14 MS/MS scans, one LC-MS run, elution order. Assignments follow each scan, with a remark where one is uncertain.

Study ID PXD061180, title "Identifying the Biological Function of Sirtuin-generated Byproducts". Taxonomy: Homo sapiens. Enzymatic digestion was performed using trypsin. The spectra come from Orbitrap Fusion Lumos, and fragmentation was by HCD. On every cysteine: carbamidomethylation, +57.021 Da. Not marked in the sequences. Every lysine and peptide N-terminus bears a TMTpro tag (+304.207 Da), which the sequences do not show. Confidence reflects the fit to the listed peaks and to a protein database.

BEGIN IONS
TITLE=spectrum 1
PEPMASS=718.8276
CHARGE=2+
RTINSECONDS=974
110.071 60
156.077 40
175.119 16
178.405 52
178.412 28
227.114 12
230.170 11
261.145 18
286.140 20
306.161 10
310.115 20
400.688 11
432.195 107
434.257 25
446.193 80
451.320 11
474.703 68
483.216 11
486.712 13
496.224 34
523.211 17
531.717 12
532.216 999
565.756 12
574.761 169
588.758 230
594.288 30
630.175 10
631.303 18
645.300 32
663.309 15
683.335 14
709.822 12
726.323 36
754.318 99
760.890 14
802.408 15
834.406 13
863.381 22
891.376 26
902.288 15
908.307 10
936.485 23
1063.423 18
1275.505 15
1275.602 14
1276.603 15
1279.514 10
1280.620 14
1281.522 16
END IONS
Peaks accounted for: y(2) = 261.145, y(6) = 683.335, b(1) = 434.257, b(2) = 594.288, b(3) = 754.318, b(4) = 891.376, b(4)++ = 446.193, b(5)++ = 474.703, b(6) = 1063.423, b(6)++ = 532.216, b(7)++ = 588.758, b(8)++ = 645.300, b(6)-H2O++ = 523.211, a(3) = 726.323, a(4) = 863.381, precursor-H2O++ = 709.822, int(GDL) = 286.140, int(HGD) = 310.115, imm. H = 110.071
Ranked matches:
- ECCHGDLLE, probability 99%
Precursor error: +0.7 ppm | Order not shown by the fragments: none

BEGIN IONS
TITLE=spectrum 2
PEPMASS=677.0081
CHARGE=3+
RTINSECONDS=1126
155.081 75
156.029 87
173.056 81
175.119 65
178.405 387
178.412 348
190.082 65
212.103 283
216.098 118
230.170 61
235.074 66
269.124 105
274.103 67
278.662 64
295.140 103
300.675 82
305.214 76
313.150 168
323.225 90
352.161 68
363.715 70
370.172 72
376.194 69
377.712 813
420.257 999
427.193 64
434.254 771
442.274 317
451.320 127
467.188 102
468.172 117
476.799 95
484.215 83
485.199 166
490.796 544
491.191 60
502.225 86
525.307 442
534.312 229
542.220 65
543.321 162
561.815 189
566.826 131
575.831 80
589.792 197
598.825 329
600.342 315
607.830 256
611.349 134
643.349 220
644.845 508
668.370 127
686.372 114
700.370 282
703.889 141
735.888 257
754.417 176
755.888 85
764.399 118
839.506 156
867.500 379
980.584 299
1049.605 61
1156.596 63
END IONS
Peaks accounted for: y(2) = 190.082, y(5) = 502.225, b(1) = 442.274, b(2) = 543.321, b(3) = 600.342, b(3)++ = 300.675, b(5) = 754.417, b(5)++ = 377.712, b(6) = 867.500, b(6)++ = 434.254, b(7) = 980.584, b(7)++ = 490.796, b(8)++ = 534.312, b(9)++ = 607.830, b(10)++ = 643.349, b(11)++ = 700.370, b(12)++ = 735.888, b(13)++ = 764.399, y(2)-NH3 = 173.056, y(3)-NH3 = 274.103, y(5)-H2O = 484.215, y(5)-NH3 = 485.199, y(6)-NH3 = 542.220, b(2)-H2O = 525.307, b(8)-H2O = 1049.605, b(9)-H2O++ = 598.825, b(13)-NH3++ = 755.888, a(6) = 839.506, int(GP) = 155.081, int(PN) = 212.103, int(NT) = 216.098, int(SM(ox)) = 235.074, int(GPN) = 269.124, int(PNT-H2O) = 295.140, int(PNT) = 313.150, int(GPNT) = 370.172, int(PNTN) = 427.193, intact tag = 305.214
Ranked matches:
- HTGPGILSM(ox)ANAGPNTNG, probability 99%
Precursor error: +0.3 ppm | Order not shown by the fragments: P4-G5, P14-T16, N17-G18

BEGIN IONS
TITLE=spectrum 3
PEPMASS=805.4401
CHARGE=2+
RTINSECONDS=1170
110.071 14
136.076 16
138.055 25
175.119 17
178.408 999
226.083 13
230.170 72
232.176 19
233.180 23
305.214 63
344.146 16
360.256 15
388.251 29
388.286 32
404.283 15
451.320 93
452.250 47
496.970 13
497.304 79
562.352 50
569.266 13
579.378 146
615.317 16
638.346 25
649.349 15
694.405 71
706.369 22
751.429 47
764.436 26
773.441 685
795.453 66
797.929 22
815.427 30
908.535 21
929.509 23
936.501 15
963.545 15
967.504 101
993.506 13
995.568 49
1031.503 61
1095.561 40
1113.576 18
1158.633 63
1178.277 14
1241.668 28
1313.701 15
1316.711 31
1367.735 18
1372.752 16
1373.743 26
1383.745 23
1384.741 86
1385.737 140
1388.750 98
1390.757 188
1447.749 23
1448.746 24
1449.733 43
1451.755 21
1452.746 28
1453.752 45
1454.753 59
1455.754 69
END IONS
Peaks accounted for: y(1) = 451.320, y(2) = 579.378, y(3) = 694.405, y(4) = 795.453, y(5) = 908.535, y(6) = 995.568, y(7) = 1158.633, b(1) = 452.250, b(2) = 615.317, b(4) = 815.427, b(6) = 1031.503, y(2)-NH3 = 562.352, b(3)-CH4SO = 638.346, b(4)-CH4SO = 751.429, b(6)-CH4SO = 967.504, b(7)-CH4SO = 1095.561, precursor-CH4SO++ = 773.441, imm. Y = 136.076, intact tag = 305.214
Ranked matches:
- M(ox)YSLTDQK, probability 99%
Precursor error: -1.4 ppm | Order not shown by the fragments: none

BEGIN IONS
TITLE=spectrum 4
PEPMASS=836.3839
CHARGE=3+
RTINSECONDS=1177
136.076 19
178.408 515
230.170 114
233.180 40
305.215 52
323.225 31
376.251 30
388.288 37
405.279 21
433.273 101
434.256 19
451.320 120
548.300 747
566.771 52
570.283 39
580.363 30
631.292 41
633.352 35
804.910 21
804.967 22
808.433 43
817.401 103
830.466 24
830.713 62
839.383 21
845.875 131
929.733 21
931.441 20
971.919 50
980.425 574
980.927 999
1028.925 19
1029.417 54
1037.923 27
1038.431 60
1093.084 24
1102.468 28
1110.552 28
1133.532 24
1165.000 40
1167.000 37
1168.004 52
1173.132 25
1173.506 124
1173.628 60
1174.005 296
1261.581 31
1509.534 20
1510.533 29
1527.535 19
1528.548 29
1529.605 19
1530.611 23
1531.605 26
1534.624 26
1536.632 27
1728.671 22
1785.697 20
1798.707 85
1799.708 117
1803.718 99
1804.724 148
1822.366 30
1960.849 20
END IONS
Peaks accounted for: y(1) = 451.320, y(10)++ = 566.771, y(11) = 1261.581, y(11)++ = 631.292, y(14)++ = 845.875, y(17)++ = 980.425, b(1) = 433.273, b(2) = 548.300, b(5) = 817.401, b(6) = 931.441, y(17)-NH3++ = 971.919, y(18)-H2O++ = 1028.925, y(18)-NH3++ = 1029.417, a(1) = 405.279, precursor-NH3+++ = 830.713, intact tag = 305.215, y(17)++ iso1 = 980.927
Ranked matches:
- QDPGDNWEEGGGGGGGMEK, carrying a sodium ion in place of a proton (+21.982 Da) at an undetermined site, probability 40%

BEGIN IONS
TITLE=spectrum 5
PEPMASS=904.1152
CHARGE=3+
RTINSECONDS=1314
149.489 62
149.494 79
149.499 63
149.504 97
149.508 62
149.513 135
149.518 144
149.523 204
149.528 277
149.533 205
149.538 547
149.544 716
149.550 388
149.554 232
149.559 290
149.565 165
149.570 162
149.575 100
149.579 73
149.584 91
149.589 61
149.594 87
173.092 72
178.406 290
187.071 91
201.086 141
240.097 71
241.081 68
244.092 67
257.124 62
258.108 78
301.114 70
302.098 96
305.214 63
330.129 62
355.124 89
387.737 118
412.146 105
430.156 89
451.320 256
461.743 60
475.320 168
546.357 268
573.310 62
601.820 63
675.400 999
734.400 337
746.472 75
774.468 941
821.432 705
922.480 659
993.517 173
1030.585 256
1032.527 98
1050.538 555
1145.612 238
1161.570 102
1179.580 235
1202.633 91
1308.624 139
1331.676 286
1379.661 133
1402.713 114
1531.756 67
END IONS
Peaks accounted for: y(1) = 451.320, y(4) = 734.400, y(5) = 821.432, y(6) = 922.480, y(6)++ = 461.743, y(7) = 993.517, y(8) = 1050.538, y(9) = 1179.580, y(10) = 1308.624, y(11) = 1379.661, b(2) = 475.320, b(3) = 546.357, b(4) = 675.400, b(5) = 774.468, b(7) = 1030.585, b(8) = 1145.612, b(9) = 1202.633, b(10) = 1331.676, b(11) = 1402.713, b(12) = 1531.756, y(8)-H2O = 1032.527, y(9)-H2O = 1161.570, a(5) = 746.472, int(AT) = 173.092, int(GE) = 187.071, int(AE) = 201.086, int(GEA-H2O) = 240.097, int(QD) = 244.092, int(QQ) = 257.124, int(GEA) = 258.108, int(QDG) = 301.114, int(DGE) = 302.098, int(EAE) = 330.129, int(QDGE) = 430.156, intact tag = 305.214
Ranked matches:
- GLAEVQQDGEAEEGATSD(-h2o)GEK, probability 60%
- GLAEVQQDGEAEEGATSDGE(-h2o)K, probability 30%
The peaks do not settle the modification site.

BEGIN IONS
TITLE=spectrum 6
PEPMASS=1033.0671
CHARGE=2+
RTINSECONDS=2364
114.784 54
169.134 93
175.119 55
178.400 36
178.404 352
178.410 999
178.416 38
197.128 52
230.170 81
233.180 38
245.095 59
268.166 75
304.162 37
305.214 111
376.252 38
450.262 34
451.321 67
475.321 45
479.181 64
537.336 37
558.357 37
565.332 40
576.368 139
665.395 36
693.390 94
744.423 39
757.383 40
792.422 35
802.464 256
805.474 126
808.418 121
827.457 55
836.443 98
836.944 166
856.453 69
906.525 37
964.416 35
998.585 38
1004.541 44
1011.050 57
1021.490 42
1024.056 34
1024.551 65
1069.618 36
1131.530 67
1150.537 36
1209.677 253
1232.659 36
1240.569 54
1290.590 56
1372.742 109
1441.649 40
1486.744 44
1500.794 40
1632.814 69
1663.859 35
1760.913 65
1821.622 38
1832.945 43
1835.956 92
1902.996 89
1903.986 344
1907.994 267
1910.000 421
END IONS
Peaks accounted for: y(1) = 451.321, y(4) = 827.457, y(8) = 1209.677, y(9) = 1372.742, y(10) = 1500.794, y(11) = 1663.859, b(2) = 565.332, b(3) = 693.390, b(4) = 856.453, b(6) = 1024.551, b(10) = 1486.744, a(2) = 537.336, a(3) = 665.395, precursor-H2O++ = 1024.056, intact tag = 305.214
Ranked matches:
- PYQYPALTPEQK plus a sodium ion in place of a proton (+21.982 Da), site not determined, probability 90%

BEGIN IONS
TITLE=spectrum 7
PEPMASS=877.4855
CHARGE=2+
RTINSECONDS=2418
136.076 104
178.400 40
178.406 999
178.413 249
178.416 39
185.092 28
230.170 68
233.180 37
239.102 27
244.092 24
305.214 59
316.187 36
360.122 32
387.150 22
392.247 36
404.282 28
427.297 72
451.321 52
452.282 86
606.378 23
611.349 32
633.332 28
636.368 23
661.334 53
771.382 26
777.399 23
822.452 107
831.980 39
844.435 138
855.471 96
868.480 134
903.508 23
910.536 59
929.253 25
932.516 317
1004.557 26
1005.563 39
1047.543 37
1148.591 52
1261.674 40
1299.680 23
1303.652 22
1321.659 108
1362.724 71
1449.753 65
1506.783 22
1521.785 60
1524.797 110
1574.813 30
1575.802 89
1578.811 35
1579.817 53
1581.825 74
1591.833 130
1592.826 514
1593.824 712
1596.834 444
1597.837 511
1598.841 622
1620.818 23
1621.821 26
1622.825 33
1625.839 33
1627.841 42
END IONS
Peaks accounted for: y(1) = 451.321, y(2) = 611.349, y(5) = 910.536, y(6) = 1047.543, y(7) = 1148.591, y(8) = 1261.674, y(9) = 1362.724, b(1) = 392.247, b(3) = 606.378, b(5) = 844.435, b(9) = 1303.652, precursor-H2O++ = 868.480, intact tag = 305.214
Ranked matches:
- STLTDSLVCK with a sodium ion in place of a proton (+21.982 Da); the site is not settled, probability 40%

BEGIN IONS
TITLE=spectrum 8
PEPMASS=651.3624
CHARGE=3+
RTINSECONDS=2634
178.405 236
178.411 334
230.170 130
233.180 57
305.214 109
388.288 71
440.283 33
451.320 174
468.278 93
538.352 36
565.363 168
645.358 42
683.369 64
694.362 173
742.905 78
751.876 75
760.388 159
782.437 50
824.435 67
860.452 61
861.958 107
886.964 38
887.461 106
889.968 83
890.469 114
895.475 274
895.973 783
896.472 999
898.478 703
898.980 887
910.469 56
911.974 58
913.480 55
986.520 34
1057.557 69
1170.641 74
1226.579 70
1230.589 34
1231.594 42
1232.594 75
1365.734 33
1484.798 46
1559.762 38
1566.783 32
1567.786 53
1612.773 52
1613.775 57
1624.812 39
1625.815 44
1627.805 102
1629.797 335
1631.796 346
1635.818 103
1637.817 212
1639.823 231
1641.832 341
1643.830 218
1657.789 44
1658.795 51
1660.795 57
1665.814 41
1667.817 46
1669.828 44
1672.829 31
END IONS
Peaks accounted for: y(1) = 451.320, y(2) = 565.363, y(6) = 986.520, y(7) = 1057.557, y(8) = 1170.641, y(11) = 1484.798, y(11)++ = 742.905, b(1) = 468.278, b(3) = 683.369, b(4) = 782.437, a(1) = 440.283, precursor-H2O+++ = 645.358, intact tag = 305.214
Ranked matches:
- YSQVLANGLDNK + a sodium ion in place of a proton (+21.982 Da) (site open), probability 40%

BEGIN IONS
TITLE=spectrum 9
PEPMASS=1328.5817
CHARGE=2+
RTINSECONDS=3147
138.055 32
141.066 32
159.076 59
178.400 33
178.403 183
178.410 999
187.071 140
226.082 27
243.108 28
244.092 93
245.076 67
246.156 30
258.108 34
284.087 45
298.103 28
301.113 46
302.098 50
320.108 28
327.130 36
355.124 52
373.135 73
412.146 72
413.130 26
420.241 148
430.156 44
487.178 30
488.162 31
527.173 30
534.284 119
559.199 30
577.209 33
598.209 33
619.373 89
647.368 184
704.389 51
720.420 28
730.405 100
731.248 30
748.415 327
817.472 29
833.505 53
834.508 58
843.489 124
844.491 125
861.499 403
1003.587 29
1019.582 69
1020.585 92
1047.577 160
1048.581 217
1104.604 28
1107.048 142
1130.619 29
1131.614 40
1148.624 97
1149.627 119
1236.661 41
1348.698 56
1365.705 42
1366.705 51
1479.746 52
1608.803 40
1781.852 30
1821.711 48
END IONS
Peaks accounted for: b(1) = 420.241, b(2) = 534.284, b(3) = 647.368, b(4) = 748.415, b(5) = 861.499, b(6) = 1047.577, b(7) = 1148.624, y(2)-H2O = 244.092, y(2)-NH3 = 245.076, y(3)-H2O = 301.113, y(3)-NH3 = 302.098, y(4)-H2O = 430.156, y(5)-H2O = 487.178, y(5)-NH3 = 488.162, y(6)-NH3 = 559.199, y(8)-NH3 = 731.248, b(4)-H2O = 730.405, b(5)-H2O = 843.489, b(7)-H2O = 1130.619, a(3) = 619.373, a(4) = 720.420, a(5) = 833.505, a(6) = 1019.582, int(EG-CO) = 159.076, int(EG) = 187.071, int(AGE) = 258.108, int(EN(deam)Q-H2O) = 355.124, int(EN(deam)Q) = 373.135, b(5)-H2O iso1 = 844.491, b(7)-H2O iso1 = 1131.614, b(7) iso1 = 1149.627
Ranked matches:
- DNLTLWTSEN(deam)QGDEGDAGEGEN, probability 50%
- DNLTLWTSENQGDEGDAGEGEN via the M+1 peak, probability 10%
Deamidation and a 13C precursor both add about 1 Da.

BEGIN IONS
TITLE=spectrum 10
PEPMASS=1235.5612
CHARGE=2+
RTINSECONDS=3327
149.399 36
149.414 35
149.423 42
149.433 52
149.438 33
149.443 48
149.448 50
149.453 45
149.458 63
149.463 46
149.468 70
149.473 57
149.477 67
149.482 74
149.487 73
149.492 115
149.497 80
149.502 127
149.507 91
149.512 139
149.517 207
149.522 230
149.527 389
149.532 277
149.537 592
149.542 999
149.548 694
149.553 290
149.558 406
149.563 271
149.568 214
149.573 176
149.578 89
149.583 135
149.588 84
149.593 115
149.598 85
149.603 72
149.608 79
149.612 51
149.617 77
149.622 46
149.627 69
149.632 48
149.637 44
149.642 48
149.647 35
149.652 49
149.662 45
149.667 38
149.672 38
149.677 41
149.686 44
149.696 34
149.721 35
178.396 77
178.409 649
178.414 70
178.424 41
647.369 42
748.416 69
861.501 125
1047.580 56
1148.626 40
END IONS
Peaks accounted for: b(3) = 647.369, b(4) = 748.416, b(5) = 861.501, b(6) = 1047.580, b(7) = 1148.626
Ranked matches:
- DNLTLWTSDTQGDEAEAGEGG, probability 55%

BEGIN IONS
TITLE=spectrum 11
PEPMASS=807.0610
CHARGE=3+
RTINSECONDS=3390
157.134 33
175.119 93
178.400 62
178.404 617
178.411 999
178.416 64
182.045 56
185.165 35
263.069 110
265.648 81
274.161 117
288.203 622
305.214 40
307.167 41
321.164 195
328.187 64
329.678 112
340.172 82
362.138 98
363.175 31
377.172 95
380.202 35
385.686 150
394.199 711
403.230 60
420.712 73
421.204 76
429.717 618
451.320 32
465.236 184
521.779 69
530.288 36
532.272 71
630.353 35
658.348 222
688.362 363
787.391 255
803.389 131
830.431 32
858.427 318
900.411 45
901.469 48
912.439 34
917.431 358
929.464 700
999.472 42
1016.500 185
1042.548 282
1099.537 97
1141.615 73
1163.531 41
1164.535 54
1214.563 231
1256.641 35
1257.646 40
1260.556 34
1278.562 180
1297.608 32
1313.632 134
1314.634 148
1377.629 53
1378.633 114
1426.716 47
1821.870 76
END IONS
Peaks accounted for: y(1) = 175.119, y(2) = 288.203, y(3) = 403.230, y(4) = 532.272, y(6) = 688.362, y(7) = 803.389, y(8) = 917.431, y(9) = 1016.500, y(10) = 1163.531, y(11) = 1278.562, y(12) = 1377.629, b(2) = 530.288, b(3) = 658.348, b(4) = 787.391, b(5) = 858.427, b(6) = 929.464, b(7) = 1042.548, b(8) = 1141.615, b(9) = 1256.641, y(5)-H2O++ = 307.167, y(8)-NH3 = 900.411, y(9)-NH3 = 999.472, y(10)-CH4SO = 1099.537, y(11)-CH4SO = 1214.563, y(11)-H2O = 1260.556, y(12)-CH4SO = 1313.632, y(13)-CH4SO = 1426.716, b(6)-NH3 = 912.439, a(3) = 630.353, a(5) = 830.431, a(6) = 901.469, int(DM(ox)) = 263.069, int(LVD) = 328.187, int(VDM(ox)) = 362.138, intact tag = 305.214, y(10) iso1 = 1164.535, b(9) iso1 = 1257.646, y(12)-CH4SO iso1 = 1314.634
Ranked matches:
- D(-h2o)QQEAALVDM(ox)VNDGVEDLR, probability 90%
Precursor error: -1.9 ppm | Order not shown by the fragments: D1-Q2, G14-V15

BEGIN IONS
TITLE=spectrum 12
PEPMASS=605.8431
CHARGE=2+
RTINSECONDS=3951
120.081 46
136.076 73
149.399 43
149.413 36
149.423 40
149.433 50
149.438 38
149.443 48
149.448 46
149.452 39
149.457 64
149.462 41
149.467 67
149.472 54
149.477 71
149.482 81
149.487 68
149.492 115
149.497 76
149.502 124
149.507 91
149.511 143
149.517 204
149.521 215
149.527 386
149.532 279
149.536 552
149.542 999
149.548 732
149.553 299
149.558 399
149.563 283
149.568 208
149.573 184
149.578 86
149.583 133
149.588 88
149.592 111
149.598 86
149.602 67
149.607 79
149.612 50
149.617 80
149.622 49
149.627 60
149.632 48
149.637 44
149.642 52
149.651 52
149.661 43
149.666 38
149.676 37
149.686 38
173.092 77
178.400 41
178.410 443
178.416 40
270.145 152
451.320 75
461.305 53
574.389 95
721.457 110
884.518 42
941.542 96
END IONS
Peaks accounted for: y(2) = 173.092, y(3) = 270.145, b(2) = 461.305, b(3) = 574.389, b(4) = 721.457, b(5) = 884.518, b(6) = 941.542, imm. F = 120.081, imm. Y = 136.076
Ranked matches:
- GVLFYGPPG, probability 65%

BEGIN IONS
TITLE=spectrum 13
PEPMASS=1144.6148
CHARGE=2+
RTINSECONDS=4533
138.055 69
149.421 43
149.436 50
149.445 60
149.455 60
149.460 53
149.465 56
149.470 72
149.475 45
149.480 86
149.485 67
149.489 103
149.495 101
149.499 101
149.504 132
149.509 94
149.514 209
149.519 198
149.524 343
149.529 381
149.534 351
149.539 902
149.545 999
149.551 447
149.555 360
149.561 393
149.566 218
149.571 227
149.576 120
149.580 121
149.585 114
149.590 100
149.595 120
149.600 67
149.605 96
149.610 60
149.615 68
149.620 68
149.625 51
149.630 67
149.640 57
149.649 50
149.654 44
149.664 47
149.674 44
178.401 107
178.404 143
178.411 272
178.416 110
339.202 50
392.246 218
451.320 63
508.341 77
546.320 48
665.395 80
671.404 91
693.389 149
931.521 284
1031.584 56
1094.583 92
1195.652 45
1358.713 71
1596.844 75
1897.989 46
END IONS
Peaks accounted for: y(1) = 451.320, y(2) = 508.341, y(3) = 671.404, y(5) = 931.521, y(6) = 1094.583, b(1) = 392.246, b(3) = 546.320, b(4) = 693.389, b(7) = 1031.584, a(4) = 665.395
Ranked matches:
- SPGFPLQYYPYYGK, probability 90%
Precursor error: -1.0 ppm | Order not shown by the fragments: P2-G3, P5-Q7, P10-Y11

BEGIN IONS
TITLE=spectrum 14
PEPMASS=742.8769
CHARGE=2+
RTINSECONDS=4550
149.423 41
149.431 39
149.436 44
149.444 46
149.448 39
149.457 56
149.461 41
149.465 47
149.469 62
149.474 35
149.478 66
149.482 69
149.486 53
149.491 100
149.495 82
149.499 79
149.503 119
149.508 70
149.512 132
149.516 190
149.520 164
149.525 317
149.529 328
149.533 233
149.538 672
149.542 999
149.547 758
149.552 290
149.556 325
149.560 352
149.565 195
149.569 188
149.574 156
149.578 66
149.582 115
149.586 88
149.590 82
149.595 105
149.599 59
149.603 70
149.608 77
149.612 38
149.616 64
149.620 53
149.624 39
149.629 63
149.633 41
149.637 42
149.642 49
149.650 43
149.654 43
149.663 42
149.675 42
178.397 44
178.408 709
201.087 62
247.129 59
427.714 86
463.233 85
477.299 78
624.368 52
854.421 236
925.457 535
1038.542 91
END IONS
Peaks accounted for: y(2) = 247.129, b(2) = 477.299, b(3) = 624.368, b(5) = 854.421, b(6) = 925.457, b(7) = 1038.542
Ranked matches:
- TAFDDAIAELD, probability 75%